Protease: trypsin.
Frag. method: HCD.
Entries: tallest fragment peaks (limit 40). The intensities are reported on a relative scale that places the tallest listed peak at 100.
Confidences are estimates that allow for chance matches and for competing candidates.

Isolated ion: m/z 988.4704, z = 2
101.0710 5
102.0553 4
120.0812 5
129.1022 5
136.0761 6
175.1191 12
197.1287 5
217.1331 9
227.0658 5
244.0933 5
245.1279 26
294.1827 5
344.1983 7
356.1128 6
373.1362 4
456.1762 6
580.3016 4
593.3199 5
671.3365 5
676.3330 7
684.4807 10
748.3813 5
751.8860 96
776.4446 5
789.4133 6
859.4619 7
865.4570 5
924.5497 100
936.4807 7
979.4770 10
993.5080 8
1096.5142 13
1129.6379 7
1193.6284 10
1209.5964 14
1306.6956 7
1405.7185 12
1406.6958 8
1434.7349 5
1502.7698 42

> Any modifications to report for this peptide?
Yes, carbamidomethylation on C9.

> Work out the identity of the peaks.
y1 +R at 175.1191, y6 at 676.3330, y7 +L at 789.4133, y8 +F at 936.4807, y9 +C(cam) at 1096.5142, y10 +L at 1209.5964, y12 +PV at 1405.7185, y13 +P at 1502.7698, y13²⁺ at 751.8860, b2 +QD at 244.0933, b3 +E at 373.1362, b2-NH3 at 227.0658, b3-NH3 at 356.1128, b4-H2O at 456.1762, a1 at 101.0710, prec-H2O²⁺ at 979.4770, internal-PV at 197.1287, internal-PPV at 294.1827, E immonium at 102.0553, F immonium at 120.0812

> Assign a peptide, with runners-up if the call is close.
1. QDETPPVLC(cam)FLSTSPER (0.99)

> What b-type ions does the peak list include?
b2 and b3.

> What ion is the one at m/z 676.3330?
For m/z 676.3330, the assignment is y6: the last 6 residues (STSPER), charge 1+.

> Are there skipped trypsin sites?
Missed sites: 0.

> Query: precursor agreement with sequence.
Theoretical m/z 988.4751; mass error -4.8 ppm.